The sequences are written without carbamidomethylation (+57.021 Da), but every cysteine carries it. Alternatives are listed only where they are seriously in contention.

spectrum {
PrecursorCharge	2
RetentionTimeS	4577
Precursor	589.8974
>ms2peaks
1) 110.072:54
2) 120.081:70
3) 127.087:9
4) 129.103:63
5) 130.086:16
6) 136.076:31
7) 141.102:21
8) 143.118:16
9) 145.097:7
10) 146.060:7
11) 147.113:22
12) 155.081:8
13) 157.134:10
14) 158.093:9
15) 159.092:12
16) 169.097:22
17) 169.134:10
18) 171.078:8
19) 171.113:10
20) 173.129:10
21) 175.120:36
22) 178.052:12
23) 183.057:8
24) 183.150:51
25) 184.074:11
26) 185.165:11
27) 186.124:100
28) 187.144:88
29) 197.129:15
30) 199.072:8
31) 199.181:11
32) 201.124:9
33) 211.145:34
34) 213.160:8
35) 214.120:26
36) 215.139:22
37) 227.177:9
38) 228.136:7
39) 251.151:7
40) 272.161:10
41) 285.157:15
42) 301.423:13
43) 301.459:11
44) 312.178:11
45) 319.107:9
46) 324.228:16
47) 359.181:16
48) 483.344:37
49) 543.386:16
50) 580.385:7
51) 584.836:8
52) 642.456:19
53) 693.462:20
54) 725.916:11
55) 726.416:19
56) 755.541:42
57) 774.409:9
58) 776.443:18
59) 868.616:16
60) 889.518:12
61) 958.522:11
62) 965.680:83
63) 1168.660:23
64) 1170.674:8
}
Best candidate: NVPLLVLLGLK (confident)
Intensity explained: 34%; Cleavages seen: 6 of 10; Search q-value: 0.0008; Taxon: Danio rerio; Residues the ladder does not order: N1-V2, L7-L10
Annotated peaks:
- y1-H2O, 129.103
- y1-NH3, 130.086
- y1, 147.113
- a2, 186.124
- b2, 214.120
- internal PLL, 324.228
- y9^2+, 483.344
- y5, 543.386
- y6, 642.456
- y7, 755.541
- y8, 868.616
- y9, 965.680

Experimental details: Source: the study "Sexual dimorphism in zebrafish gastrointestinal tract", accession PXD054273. The sample analysed here came from Danio rerio. Sample conditions: material: gastrointestinal tract. The protease used was trypsin. Mass spectrometer Q Exactive HF, fragmentation HCD.